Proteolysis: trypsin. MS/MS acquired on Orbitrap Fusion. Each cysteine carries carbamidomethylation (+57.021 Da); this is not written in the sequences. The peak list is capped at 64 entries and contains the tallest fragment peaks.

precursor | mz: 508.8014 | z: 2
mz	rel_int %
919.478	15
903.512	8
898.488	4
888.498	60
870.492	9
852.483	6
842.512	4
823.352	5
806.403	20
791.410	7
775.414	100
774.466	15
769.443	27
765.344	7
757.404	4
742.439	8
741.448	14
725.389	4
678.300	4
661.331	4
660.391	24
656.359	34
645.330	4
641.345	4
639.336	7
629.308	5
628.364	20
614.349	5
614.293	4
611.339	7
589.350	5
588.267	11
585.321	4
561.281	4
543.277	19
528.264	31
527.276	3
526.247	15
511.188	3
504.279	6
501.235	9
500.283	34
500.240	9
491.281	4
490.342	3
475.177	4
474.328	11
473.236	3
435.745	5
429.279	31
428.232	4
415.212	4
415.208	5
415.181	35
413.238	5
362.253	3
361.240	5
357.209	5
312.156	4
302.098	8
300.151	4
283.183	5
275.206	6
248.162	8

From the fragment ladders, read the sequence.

Precursor record: m/z 508.8014 | charge 2+ | neutral mass 1015.588 Da.

In the y series, reading runs from the C-terminus and begins at water plus a proton (19.018):
y2 248.162: +229.144 = perhaps K + T (order unknown)
y3 361.240: +113.078 = L/I
y4 474.328: +113.088 = L/I
y5 589.350: +115.022 = D
y6 660.391: +71.041 = A
y7 775.414: +115.023 = D
y8 888.498: +113.084 = L/I
Remainder from the last y ion to MH+: 128.10 = K

b-ion ladder, read starting at the N-terminus, from a single proton (1.007):
b ion 357.209: +356.202 = a gap, not read here
b ion 543.277: +186.068 = perhaps W, or A + D, or E + G (order unknown)
b ion 656.359: +113.082 = L/I
b ion 769.443: +113.084 = L/I
b ion 870.492: +101.049 = T
MH+ less water exceeds the last b ion by 128.09, corresponding to K

matched_peptide = KIDADLITK; calculated_mass = 1015.591 Da. Note that the steps do not separate L from I.

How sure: high, 99%
Peak assignments:
248.162 y2
302.098 DAD internal
357.209 b3
361.240 y3
413.238 ADLI internal
415.181 IDAD internal
435.745 b8++
474.328 y4
500.283 precursor-NH3++
526.247 b5-NH3
543.277 b5
589.350 y5
628.364 a6
639.336 b6-NH3
656.359 b6
660.391 y6
741.448 a7
757.404 y7-H2O
769.443 b7
775.414 y7
852.483 b8-H2O
870.492 b8
888.498 y8